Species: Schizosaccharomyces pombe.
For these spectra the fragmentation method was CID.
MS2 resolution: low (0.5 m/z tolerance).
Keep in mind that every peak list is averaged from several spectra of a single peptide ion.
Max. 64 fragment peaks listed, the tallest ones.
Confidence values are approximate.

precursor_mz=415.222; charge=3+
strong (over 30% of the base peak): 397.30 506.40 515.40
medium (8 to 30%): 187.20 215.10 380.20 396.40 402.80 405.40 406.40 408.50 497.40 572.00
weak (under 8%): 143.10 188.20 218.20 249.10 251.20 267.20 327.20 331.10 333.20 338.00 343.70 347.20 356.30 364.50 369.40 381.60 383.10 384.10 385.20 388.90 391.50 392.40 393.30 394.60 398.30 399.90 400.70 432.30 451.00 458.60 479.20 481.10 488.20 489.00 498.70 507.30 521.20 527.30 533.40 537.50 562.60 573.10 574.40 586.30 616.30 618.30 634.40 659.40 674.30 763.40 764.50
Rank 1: TLEHETTTLAK
Match confidence: confident, 99%
Close rivals: none
Formula: C53H90N14O20
Calculated mass: 1242.6456 Da
Explained intensity: 53%
From protein: Nucleoporin nup189 (nup189, Q9UTK4)
Residues: 1344-1354
Organism: Schizosaccharomyces pombe
Matched peaks: y4 at 432.30 | y5 at 533.40 | y6 at 634.40 | y7 at 763.40 | y8 2+ at 451.00 | y9 2+ at 515.40 | y10 2+ at 572.00 | b2 at 215.10 | y9-H2O 2+ at 506.40 | a2 at 187.20 | y7 iso1 at 764.50